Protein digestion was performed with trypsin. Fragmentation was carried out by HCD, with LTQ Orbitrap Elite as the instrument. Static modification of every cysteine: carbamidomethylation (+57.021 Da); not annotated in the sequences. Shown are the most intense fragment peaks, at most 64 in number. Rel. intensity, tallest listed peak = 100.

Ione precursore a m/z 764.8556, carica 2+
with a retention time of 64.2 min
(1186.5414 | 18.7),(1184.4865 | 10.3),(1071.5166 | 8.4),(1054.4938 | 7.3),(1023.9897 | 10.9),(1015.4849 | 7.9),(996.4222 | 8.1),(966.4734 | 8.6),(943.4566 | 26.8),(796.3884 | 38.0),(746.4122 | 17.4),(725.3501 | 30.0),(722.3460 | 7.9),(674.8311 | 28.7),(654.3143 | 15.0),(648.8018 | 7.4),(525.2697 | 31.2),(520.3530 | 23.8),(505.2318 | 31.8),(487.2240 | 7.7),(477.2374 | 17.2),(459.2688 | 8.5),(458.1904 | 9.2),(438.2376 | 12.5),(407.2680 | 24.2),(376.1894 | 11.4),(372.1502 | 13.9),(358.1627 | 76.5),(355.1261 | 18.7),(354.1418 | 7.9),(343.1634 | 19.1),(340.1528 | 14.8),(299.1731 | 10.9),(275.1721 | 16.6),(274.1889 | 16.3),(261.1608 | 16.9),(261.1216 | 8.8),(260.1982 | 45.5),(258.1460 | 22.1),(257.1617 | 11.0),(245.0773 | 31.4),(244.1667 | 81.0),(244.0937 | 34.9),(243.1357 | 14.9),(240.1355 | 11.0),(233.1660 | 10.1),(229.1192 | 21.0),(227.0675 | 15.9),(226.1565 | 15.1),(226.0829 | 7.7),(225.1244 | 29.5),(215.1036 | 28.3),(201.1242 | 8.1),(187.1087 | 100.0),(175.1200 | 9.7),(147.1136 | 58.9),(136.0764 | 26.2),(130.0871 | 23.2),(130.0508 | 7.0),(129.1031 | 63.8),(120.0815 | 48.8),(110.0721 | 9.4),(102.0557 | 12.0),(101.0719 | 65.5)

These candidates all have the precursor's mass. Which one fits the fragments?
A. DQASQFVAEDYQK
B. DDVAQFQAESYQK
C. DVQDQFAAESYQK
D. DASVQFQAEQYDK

Choice C (DVQDQFAAESYQK).

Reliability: 99%
Fragment assignments:
m/z 101.07: Q immonium
m/z 102.06: E immonium
m/z 120.08: F immonium
m/z 129.10: y1-H2O
m/z 130.09: y1-NH3
m/z 136.08: Y immonium
m/z 147.11: y1
m/z 187.11: a2
m/z 215.10: b2
m/z 257.16: y2-H2O
m/z 258.15: y2-NH3
m/z 275.17: y2
m/z 343.16: b3
m/z 372.15: internal-QDQ
m/z 438.24: y3
m/z 458.19: b4
m/z 525.27: y4
m/z 648.80: y11-H2O++
m/z 654.31: y5
m/z 725.35: y6
m/z 796.39: y7
m/z 943.46: y8
m/z 1054.49: y9-NH3
m/z 1071.52: y9
m/z 1186.54: y10